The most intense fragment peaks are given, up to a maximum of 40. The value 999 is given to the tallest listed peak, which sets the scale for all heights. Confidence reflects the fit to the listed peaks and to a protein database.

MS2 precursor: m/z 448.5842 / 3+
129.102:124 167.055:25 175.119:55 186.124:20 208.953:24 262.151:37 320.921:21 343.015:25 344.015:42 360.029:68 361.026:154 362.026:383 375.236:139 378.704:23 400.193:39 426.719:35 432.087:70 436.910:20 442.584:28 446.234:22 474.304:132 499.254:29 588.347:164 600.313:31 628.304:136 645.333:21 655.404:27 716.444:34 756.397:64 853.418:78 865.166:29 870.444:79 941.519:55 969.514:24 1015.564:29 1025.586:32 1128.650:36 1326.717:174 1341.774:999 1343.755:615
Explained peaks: 588.347 y5 | 375.236 y3 | 628.304 b6 | 474.304 y4 | 870.444 b8 | 853.418 b8-NH3 | 756.397 b7 | 175.119 y1 | 941.519 a9 | 400.193 b4 | 262.151 y2 | 426.719 b8-H2O 2+ | 716.444 y6 | 600.313 a6 | 442.584 precursor-H2O 3+ | 969.514 b9 | 378.704 b7 2+
Best hit: AGRDVEKNVLSR [very strong, 99%]
Mods: none | Monoisotopic mass: 1342.7317 Da | Precursor error: -0.7 ppm | Intensity explained: 28% | Cleavages seen: 7 of 11 | From protein: Formyltetrahydrofolate deformylase (purU, P37051) | Protein positions: 249-260 | Protein's organism: Escherichia coli | Precursor neutral mass: 1342.731 Da | Residues whose order the peaks leave open: A1-D4, V5-E6

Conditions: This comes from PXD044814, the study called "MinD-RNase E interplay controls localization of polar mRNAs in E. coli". Material from Escherichia coli was analysed. Sample details: strain: chi1488 (minicell-producing); material: minicells (cell poles); extract: anti-GFP pull-down of MS2-GFP-bound RNA, on-bead tryptic digest. Proteolytic enzyme: trypsin. Which instrument? Q Exactive Plus. The software merged each recognised isotope cluster into one peak at charge 1.